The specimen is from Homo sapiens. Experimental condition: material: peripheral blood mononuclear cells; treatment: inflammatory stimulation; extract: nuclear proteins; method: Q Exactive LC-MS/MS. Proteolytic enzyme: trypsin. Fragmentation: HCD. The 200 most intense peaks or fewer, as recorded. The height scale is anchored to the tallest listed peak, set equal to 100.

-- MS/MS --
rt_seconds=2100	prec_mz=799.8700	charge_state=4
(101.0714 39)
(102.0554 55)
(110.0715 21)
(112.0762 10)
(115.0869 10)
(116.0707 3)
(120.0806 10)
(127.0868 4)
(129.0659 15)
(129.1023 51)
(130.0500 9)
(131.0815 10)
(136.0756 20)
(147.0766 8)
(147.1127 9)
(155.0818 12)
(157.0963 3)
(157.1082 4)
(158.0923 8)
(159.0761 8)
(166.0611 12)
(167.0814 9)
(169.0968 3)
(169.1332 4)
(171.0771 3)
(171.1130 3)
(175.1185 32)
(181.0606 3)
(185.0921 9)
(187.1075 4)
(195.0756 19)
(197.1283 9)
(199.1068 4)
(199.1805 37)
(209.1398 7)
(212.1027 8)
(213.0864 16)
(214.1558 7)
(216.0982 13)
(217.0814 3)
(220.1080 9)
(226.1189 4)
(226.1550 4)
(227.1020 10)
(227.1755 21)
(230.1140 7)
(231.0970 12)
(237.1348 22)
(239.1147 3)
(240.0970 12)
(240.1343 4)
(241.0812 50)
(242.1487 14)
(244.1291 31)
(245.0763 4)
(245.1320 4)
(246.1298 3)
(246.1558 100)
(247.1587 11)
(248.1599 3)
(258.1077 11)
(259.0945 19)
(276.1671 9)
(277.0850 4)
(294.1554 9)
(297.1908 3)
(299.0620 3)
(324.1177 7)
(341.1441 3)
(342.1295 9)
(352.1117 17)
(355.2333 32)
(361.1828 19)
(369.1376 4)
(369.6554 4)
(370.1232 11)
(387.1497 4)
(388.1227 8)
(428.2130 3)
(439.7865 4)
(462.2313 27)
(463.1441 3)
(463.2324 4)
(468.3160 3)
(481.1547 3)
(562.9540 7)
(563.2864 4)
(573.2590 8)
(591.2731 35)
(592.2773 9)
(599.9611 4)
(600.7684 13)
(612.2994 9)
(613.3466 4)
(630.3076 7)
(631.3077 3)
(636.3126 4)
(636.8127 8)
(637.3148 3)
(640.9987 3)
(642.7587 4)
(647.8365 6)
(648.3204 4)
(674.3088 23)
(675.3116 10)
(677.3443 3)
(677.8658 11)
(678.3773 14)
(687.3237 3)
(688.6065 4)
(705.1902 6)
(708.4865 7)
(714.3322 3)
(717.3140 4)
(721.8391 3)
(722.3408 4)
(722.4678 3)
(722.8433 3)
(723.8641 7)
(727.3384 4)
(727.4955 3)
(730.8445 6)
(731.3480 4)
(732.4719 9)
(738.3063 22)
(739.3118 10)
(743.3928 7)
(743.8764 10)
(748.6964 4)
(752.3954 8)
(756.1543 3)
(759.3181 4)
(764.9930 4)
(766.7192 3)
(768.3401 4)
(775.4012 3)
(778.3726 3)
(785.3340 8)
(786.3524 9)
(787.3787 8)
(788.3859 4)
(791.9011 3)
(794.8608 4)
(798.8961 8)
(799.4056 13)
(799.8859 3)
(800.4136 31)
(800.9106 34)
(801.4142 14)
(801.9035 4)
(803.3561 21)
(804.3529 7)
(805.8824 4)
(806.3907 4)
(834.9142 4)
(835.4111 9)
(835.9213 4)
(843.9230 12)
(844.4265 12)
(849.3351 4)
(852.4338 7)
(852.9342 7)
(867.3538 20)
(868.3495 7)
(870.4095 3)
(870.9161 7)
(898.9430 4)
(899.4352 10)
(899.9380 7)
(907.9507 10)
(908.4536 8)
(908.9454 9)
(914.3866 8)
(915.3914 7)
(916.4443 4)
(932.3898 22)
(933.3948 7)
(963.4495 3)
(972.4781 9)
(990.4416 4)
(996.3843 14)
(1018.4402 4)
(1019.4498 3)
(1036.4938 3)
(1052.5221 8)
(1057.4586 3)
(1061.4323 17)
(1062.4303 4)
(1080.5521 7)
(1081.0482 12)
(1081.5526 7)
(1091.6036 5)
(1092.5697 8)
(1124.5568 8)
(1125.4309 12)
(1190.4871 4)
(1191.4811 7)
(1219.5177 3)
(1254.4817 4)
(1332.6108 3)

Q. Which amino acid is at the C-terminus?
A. R, arginine.

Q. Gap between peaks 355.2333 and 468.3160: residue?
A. Gap of 113.0827 observed, consistent with residue mass 113.0841 for leucine or isoleucine (L/I).

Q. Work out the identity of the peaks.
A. 175.1185 is y1 | 246.1558 is y2 | 361.1828 is y3 | 462.2313 is y4 | 591.2731 is y5 | 738.3063 is y6 | 369.6554 is y6^2 | 867.3538 is y7 | 996.3843 is y8 | 1125.4309 is y9 | 1254.4817 is y10 | 227.1755 is b2 | 355.2333 is b3 | 468.3160 is b4 | 613.3466 is b10^2 | 677.8658 is b11^2 | 743.3928 is b12^2 | 843.9230 is b14^2 | 562.9540 is b14^3 | 907.9507 is b15^2 | 648.3204 is b16^3 | 1036.4938 is b17^2 | 157.1082 is y1-18 | 158.0923 is y1-17 | 573.2590 is y5-18 | 674.3088 is y6-64 | 803.3561 is y7-64 | 849.3351 is y7-18 | 932.3898 is y8-64 | 1061.4323 is y9-64 | 1190.4871 is y10-64 | 791.9011 is b13-17^2 | 834.9142 is b14-18^2 | 835.4111 is b14-17^2 | 898.9430 is b15-18^2 | 899.4352 is b15-17^2 | 199.1805 is a2 | 369.1376 is int(QEE-18) | 387.1497 is int(QEE) | 101.0714 is immonium Q | 102.0554 is immonium E | 247.1587 is y2 13C | 248.1599 is y2 13C2 | 463.2324 is y4 13C | 563.2864 is b14^3 13C | 592.2773 is y5 13C | 675.3116 is y6-64 13C | 739.3118 is y6 13C | 804.3529 is y7-64 13C | 844.4265 is b14^2 13C | 868.3495 is y7 13C | 899.9380 is b15-17^2 13C | 908.4536 is b15^2 13C | 933.3948 is y8-64 13C | 1062.4303 is y9-64 13C

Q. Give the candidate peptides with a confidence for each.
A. ILQLKESRQEEMNSQQEEEEM(ox)ETDAR
Match confidence: 0.90

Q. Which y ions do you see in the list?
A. y1, y2, y3, y4, y5, y6, y7, y8, y9 and y10.

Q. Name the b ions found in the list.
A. b2, b3, b4, b10, b11, b12, b14, b15, b16 and b17.

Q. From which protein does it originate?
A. Splicing factor 3B subunit 2 (SF3B2, Q13435), residues 276 to 301.

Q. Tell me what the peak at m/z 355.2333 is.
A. m/z 355.2333 is identified as b3, representing the first 3 residues (ILQ), charge 1+.